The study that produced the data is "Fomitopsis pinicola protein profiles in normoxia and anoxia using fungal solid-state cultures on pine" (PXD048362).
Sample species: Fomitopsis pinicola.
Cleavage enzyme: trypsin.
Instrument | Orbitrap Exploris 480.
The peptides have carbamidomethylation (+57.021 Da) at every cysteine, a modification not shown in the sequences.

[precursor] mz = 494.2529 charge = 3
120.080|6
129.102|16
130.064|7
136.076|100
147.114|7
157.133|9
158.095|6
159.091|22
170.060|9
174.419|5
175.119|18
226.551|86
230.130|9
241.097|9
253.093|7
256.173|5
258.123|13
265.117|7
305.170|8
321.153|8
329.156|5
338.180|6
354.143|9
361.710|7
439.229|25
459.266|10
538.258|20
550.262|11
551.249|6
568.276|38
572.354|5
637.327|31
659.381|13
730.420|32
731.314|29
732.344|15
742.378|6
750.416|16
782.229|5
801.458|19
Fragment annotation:
* 175.119 = y1+
* 338.180 = y2+
* 439.229 = y3+
* 568.276 = y4+
* 538.258 = b5+
* 637.327 = b6+
* 750.416 = b7+
* 158.095 = y1-NH3+
* 321.153 = y2-NH3+
* 550.262 = y4-H2O+
* 551.249 = y4-NH3+
* 157.133 = a2+
* 253.093 = int(HD)
* 265.117 = int(TY)
* 136.076 = imm Y
Best hit: ALTHDVLYETYR
Match probability: 0.99
Also possible: none
Molecular formula: C67H101N17O21
Calculated monoisotopic mass: 1479.7358 Da
Backbone bonds with an ion: 7 of 11
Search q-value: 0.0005
Precursor neutral mass: 1479.737 Da
Stretches of unproven order: A1-D5
Probable second peptide in the scan: WAASLVANR/2 at m/z 494.27, with b2+ 258.123, y4+ 459.266, y5+ 572.354, y6+ 659.381, y7+ 730.420, y8+ 801.458